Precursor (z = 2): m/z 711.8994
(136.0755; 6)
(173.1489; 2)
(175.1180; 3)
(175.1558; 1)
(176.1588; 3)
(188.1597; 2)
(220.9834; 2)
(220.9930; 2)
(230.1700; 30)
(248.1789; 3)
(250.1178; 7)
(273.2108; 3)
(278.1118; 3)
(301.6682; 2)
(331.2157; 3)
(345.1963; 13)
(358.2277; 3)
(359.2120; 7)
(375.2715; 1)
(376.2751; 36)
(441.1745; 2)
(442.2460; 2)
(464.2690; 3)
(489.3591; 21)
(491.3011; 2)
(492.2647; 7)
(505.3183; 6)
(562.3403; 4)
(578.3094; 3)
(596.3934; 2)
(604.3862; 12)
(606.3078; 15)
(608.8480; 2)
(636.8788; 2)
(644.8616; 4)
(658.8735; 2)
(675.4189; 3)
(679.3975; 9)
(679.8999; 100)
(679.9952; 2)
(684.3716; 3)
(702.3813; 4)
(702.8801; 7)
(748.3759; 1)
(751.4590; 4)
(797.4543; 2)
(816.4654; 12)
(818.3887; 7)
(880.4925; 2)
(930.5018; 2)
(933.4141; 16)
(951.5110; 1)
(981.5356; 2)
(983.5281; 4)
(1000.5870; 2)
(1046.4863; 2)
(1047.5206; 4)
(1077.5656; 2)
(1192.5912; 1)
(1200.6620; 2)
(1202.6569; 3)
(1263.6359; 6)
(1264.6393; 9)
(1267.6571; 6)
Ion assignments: whole tag at 230.1700, a1 at 331.2157, b1 at 359.2120, y1 at 376.2751, b2-CH4SO at 442.2460, y2 at 491.3011, y3 at 562.3403, y4 at 675.4189, precursor-CH4SO^2 at 679.8999, b4-CH4SO at 684.3716, b4 at 748.3759, b5-CH4SO at 797.4543, b7-CH4SO at 983.5281, y7-CH4SO at 1000.5870, b7 at 1047.5206
Call: [+229.1629]-EM[+15.9949]LEIADK[+229.1629]
Assignment confidence: confident, 99%
PTMs: a TMT 6/10/11-plex tag on the N-terminus, oxidation on M2 and a TMT 6/10/11-plex tag on K8; Elemental formula: C56[13C]8H109N11[15N]2O20S; Monoisotopic mass: 1421.7842 Da; Precursor mass error: +0.1 ppm; Bonds covered: 5 of 7; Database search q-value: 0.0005; Protein: Dissimilatory-type sulfite reductase subunit beta (dsrB, A0A6P1ZKV4); Location: 80-87; Precursor neutral mass: 1421.784 Da; Order not shown by the fragments: M2-E4

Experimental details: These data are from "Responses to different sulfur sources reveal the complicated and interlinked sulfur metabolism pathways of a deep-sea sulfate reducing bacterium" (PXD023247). The sample derives from Oceanidesulfovibrio marinus. Proteins were subjected to digestion with trypsin. Fragment spectra were generated by HCD and measured on Q Exactive Plus.